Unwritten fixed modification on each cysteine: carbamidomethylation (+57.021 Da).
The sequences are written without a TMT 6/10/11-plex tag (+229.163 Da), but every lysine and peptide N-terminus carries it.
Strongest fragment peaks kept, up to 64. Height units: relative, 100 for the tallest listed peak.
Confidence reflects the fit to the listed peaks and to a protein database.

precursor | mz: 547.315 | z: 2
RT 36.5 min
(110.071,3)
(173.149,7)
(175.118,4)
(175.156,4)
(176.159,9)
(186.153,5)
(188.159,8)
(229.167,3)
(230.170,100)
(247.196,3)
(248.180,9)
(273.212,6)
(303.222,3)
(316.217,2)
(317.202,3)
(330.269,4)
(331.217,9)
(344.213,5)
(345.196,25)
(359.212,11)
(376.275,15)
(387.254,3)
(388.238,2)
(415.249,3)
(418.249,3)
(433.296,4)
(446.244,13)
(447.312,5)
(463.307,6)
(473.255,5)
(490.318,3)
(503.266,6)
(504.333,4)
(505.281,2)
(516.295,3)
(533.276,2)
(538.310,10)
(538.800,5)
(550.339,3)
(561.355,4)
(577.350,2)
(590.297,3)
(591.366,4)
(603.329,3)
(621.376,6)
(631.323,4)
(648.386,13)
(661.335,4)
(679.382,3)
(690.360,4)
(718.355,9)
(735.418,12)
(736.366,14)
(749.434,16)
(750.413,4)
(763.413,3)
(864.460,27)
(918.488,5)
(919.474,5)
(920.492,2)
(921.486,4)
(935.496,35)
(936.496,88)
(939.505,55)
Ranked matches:
#1 ESSGAGK: confident
Share of listed intensity explained: 35% | Bond coverage: 6 of 6 | Protein match: Keratin, type I cytoskeletal 9 (KRT9, P35527) | Residues: 466-472 | Species: Homo sapiens | Measured neutral mass: 1092.615 Da | Cleavage: one end was not made by the enzyme | Order not shown by the fragments: none
Peaks accounted for: cleaved tag = 230.170; a1 = 331.217; b1 = 359.212; y1 = 376.275; a2 = 418.249; y2 = 433.296; b2 = 446.244; y3 = 504.333; a3 = 505.281; b3 = 533.276; precursor-H2O^2 = 538.310; precursor-NH3^2 = 538.800; y4 = 561.355; b4 = 590.297; y5 = 648.386; b5 = 661.335; a6 = 690.360; b6 = 718.355; y6 = 735.418

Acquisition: Sample organism: Homo sapiens. The sample: strain: SK-N-SH; material: cells; extract: streptavidin enrichment of probe-labelled proteins, tryptic peptides; fraction: fraction 2. Protease: trypsin. Acquisition: HCD on Orbitrap Fusion.